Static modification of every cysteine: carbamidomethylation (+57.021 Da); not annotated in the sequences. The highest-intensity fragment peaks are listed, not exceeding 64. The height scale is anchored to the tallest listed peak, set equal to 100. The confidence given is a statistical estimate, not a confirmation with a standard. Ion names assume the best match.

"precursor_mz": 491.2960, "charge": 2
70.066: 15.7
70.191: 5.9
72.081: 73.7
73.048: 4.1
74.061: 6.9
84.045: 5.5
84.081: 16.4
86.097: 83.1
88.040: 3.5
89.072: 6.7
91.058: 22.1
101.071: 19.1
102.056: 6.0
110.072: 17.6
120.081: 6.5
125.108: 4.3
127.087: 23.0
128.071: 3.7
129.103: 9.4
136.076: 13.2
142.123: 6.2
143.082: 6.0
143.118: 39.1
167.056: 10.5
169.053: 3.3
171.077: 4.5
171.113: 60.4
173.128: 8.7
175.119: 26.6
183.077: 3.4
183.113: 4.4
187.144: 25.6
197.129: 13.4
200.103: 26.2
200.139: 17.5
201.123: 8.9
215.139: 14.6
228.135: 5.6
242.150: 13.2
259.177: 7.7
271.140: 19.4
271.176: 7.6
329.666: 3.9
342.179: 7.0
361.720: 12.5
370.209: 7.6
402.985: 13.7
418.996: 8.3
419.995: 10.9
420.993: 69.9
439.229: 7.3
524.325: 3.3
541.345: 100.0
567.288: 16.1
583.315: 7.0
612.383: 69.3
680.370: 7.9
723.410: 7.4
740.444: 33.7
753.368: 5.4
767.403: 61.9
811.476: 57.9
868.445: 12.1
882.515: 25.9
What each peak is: y1 at 175.119; y5 at 541.345; y5(2+) at 271.176; y6 at 612.383; y7 at 740.444; y8 at 811.476; y9 at 882.515; b2 at 171.113; b3 at 242.150; b4 at 370.209; y5-NH3 at 524.325; y7-NH3 at 723.410; a2 at 143.118; internal-AA at 143.082; internal-AQ at 200.103; internal-AAQ at 271.140; internal-AAQA at 342.179; Imm-P at 70.066; Imm-V at 72.081; Imm-Q-NH3 at 84.045; Imm-L/I at 86.097; Imm-Q at 101.071
Likeliest peptide: VAAQAPLGVR
Certainty: 99%
Could also be: none found
PTMs: none; Molecular formula: C43H76N14O12; Intensity explained: 58%; Cleavages seen: 6 of 9; Precursor neutral mass: 980.577 Da; Residues the ladder does not order: P6-V9

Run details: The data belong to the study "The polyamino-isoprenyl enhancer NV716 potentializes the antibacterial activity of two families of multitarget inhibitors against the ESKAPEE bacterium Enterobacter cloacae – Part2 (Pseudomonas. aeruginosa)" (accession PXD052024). Material from Pseudomonas aeruginosa BWHPSA046 was analysed. Conditions of this sample: strain: PAO1; material: total cell lysate; extract: streptavidin enrichment of desthiobiotin-clicked proteins. For digestion, trypsin was used. MS used: Q Exactive Plus. Note that fragments of known charge are reported as if singly charged.